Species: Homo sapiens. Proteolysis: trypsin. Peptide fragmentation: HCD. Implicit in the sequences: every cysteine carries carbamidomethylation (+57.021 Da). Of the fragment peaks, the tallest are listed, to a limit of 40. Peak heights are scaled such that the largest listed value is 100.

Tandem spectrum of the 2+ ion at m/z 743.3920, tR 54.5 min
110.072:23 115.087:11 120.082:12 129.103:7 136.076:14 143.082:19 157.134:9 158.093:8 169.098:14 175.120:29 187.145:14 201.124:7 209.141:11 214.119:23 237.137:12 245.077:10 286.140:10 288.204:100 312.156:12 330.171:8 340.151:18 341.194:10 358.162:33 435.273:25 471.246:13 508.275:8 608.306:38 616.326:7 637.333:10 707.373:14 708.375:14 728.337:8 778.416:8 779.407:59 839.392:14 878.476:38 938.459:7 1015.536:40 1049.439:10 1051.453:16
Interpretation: (+42.01)-DSLIHVAAYADLR, probability 0.99
Modified residues: acetylation on the N-terminus
Elemental formula: C66H104N18O21
Precursor mass error: +4.8 ppm
Share of listed intensity explained: 73%
Bonds covered: 9 of 12
Taxon: Homo sapiens
Observed mass: 1484.769 Da
Peak annotations: 175.12 y1; 288.20 y2; 637.33 y5; 708.38 y6; 779.41 y7; 878.48 y8; 1015.54 y9; 508.28 y9^2+; 245.08 b2; 358.16 b3; 471.25 b4; 608.31 b5; 707.37 b6; 778.42 b7; 158.09 y1-17; 340.15 b3-18; 330.17 a3; 115.09 int. AA-28; 143.08 int. AA; 201.12 int. SL; 209.14 int. HV-28; 237.14 int. HV; 110.07 imm H; 136.08 imm Y